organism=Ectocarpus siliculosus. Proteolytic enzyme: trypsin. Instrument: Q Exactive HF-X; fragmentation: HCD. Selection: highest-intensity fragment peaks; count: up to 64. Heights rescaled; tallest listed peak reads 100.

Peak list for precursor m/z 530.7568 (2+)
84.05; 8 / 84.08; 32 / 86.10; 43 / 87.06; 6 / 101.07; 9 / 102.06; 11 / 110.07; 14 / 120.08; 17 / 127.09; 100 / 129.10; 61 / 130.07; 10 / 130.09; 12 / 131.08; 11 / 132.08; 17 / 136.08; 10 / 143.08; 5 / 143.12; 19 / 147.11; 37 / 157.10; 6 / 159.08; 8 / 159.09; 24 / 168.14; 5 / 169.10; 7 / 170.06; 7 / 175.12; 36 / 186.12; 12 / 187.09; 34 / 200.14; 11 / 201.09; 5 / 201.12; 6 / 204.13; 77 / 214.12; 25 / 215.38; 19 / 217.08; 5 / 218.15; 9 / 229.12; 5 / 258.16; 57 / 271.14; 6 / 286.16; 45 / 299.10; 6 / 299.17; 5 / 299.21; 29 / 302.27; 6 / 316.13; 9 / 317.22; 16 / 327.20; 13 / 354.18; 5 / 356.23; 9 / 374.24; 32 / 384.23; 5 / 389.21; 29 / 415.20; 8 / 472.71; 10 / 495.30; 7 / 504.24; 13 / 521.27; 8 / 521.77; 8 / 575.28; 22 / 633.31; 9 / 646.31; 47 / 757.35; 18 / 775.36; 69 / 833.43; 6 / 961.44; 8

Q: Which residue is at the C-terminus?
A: Lysine, i.e. K.

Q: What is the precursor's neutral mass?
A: That works out to 1059.499 Da: (m/z − 1.00728) × 2.

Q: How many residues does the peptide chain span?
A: Residues: 10.

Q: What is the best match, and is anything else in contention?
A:
* VWEAADGQGK (confidence 0.99)

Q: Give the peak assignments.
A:
mz,ion
84.05,Imm-E-H2O
84.08,Imm-K-NH3
101.07,Imm-Q
102.06,Imm-E
129.10,y1-H2O
130.09,y1-NH3
147.11,y1
159.09,Imm-W
186.12,y2-H2O
204.13,y2
258.16,a2
286.16,b2
389.21,y4
415.20,b3
472.71,y9-NH3++
504.24,y5
575.28,y6
646.31,y7
757.35,y8-H2O
775.36,y8
961.44,y9

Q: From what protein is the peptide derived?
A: Senescence domain-containing protein (Esi_0057_0050, D7G4I0), residues 267 to 276.

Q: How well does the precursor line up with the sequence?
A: Theory gives m/z 530.7565; the error is then +0.5 ppm.

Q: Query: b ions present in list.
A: b2 and b3.